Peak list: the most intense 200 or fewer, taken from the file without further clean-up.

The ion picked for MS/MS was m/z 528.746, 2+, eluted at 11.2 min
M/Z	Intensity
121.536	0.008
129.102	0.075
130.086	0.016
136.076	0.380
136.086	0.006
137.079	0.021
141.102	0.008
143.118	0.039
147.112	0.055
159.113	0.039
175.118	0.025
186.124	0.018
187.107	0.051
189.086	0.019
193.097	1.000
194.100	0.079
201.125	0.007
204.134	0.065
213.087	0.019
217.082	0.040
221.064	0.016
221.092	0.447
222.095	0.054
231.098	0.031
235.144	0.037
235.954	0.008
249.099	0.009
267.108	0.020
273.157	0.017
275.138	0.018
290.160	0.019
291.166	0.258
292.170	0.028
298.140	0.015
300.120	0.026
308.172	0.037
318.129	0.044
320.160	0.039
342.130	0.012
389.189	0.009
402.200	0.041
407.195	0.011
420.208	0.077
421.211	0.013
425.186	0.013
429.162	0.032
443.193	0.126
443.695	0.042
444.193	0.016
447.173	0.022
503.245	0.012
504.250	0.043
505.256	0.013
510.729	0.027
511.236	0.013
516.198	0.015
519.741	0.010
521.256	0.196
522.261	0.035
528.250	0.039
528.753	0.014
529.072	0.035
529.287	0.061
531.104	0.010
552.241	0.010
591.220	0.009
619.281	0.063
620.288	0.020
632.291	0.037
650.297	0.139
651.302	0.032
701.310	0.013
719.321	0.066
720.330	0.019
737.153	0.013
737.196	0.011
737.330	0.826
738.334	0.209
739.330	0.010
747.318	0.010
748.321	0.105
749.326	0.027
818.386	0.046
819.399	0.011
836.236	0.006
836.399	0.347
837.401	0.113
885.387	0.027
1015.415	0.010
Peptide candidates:
- GYVSETESGK [99%]
Mods: none; Backbone bonds with an ion: 8 of 9; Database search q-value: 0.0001; Species: Arabidopsis thaliana; Neutral mass: 1055.477 Da
Peak labels: 129.102 is y1-H2O; 130.086 is y1-NH3; 136.076 is immonium Y; 137.079 is immonium Y M+1; 147.112 is y1; 186.124 is y2-H2O; 187.107 is y2-NH3; 189.086 is int. SE-CO; 193.097 is a2; 194.100 is a2 M+1; 204.134 is y2; 213.087 is int. ET-H2O; 217.082 is int. SE; 221.092 is b2; 222.095 is b2 M+1; 231.098 is int. ET; 273.157 is y3-H2O; 291.166 is y3; 292.170 is y3 M+1; 300.120 is int. SET-H2O; 318.129 is int. SET; 320.160 is b3; 402.200 is y4-H2O; 407.195 is b4; 420.208 is y4; 421.211 is y4 M+1; 447.173 is int. SETE; 503.245 is y5-H2O; 519.741 is prec-H2O++; 521.256 is y5; 522.261 is y5 M+1; 632.291 is y6-H2O; 650.297 is y6; 651.302 is y6 M+1; 719.321 is y7-H2O; 720.330 is y7-H2O M+1; 737.330 is y7; 738.334 is y7 M+1; 748.321 is b7-H2O; 749.326 is b7-H2O M+1; 818.386 is y8-H2O; 836.399 is y8; 837.401 is y8 M+1

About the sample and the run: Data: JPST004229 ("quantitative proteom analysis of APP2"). Material from Arabidopsis thaliana was analysed. Cleaved with trypsin. Acquisition: HCD on Orbitrap Exploris 480.